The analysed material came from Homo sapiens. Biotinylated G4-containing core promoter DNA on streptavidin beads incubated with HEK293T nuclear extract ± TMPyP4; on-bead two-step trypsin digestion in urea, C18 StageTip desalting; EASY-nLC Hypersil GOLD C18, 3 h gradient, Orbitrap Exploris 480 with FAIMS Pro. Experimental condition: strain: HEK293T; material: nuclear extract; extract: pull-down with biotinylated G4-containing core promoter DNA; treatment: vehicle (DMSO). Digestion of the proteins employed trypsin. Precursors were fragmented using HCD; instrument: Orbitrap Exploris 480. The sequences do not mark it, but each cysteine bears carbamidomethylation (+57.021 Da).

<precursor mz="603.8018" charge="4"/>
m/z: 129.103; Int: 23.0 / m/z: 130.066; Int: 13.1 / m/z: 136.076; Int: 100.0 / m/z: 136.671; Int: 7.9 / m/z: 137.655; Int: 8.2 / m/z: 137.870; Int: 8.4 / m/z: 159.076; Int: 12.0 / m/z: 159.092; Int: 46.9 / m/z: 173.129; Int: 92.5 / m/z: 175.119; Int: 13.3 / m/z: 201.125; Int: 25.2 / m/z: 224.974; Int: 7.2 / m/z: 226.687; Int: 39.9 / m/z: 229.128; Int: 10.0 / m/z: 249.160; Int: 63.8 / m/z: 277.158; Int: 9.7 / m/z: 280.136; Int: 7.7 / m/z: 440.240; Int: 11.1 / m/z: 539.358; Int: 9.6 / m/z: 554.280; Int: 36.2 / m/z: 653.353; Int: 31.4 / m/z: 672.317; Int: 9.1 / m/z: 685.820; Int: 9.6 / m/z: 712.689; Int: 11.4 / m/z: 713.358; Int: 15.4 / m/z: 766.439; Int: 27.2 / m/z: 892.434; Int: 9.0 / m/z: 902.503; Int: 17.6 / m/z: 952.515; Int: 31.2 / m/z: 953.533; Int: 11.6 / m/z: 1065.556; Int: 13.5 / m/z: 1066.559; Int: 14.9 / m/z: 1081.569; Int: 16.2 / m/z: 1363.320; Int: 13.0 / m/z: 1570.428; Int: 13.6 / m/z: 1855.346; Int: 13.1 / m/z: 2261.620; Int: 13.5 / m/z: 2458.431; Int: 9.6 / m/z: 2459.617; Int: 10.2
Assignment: YIGTGHADTTKWEWLVNQHR
P(correct): 90%
Close rivals: none
Formula: C109H158N32O31; Precursor error: +0.4 ppm; Matched intensity: 50%; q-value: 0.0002; Source protein: Splicing factor 3B subunit 5 (SF3B5, Q9BWJ5); Location: 18-37; Protein's organism: Homo sapiens; Residues the ladder does not order: Y1-I2, G3-H6, A7-W12, Q18-H19
Marked peaks: immonium Y at 136.08 | int(GT) at 159.08 | immonium W at 159.09 | y1 at 175.12 | a2 at 249.16 | b2 at 277.16 | y3 at 440.24 | y4 at 554.28 | y5 at 653.35 | y18^3+ at 712.69 | y6 at 766.44 | y14^2+ at 892.43 | y7 at 952.52 | y8 at 1081.57